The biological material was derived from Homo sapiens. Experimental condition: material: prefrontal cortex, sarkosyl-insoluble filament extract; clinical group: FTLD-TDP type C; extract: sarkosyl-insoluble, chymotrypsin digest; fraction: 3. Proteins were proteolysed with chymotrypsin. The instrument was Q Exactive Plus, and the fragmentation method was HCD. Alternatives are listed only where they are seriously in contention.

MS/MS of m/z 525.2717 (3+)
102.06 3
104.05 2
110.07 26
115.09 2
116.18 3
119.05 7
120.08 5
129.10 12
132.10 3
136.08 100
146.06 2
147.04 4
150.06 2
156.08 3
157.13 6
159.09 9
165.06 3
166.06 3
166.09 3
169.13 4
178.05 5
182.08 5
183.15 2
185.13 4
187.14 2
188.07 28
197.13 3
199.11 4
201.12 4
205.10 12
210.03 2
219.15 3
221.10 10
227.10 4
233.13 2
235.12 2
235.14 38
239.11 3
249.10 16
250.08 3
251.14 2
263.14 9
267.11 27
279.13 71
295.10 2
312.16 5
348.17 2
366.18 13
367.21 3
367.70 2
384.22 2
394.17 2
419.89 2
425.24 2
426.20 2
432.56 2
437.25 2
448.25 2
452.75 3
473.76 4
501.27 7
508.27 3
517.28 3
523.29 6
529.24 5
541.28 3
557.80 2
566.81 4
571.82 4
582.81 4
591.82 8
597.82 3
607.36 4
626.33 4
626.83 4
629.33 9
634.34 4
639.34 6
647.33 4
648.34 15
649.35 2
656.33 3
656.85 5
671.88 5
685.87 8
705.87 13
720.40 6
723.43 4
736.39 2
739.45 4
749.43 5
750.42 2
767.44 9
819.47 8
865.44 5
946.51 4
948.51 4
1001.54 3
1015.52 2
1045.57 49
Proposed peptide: YVEHPEVARLTPY, probability 99%
Molecular formula: C73H108N18O21
Explained intensity: 61%
Cleavages seen: 11 of 12
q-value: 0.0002
Stretches of unproven order: A8-R9
Peak labels:
y1: 182.08
y2: 279.13
y6: 720.40
y7: 819.47
y8: 948.51
y9: 1045.57
y9 2+: 523.29
y10 2+: 591.82
y11 2+: 656.33
y12 2+: 705.87
b2: 263.14
b4: 529.24
b9 2+: 541.28
b10 2+: 597.82
b11 2+: 648.34
y10-H2O 2+: 582.81
y11-H2O 2+: 647.33
b11-H2O 2+: 639.34
a2: 235.14
TP internal: 199.11
PE internal: 227.10
HP internal: 235.12
EH-CO internal: 239.11
EH-H2O internal: 249.10
EH internal: 267.11
VEH-H2O internal: 348.17
VEH internal: 366.18
imm(E): 102.06
imm(H): 110.07
imm(Y): 136.08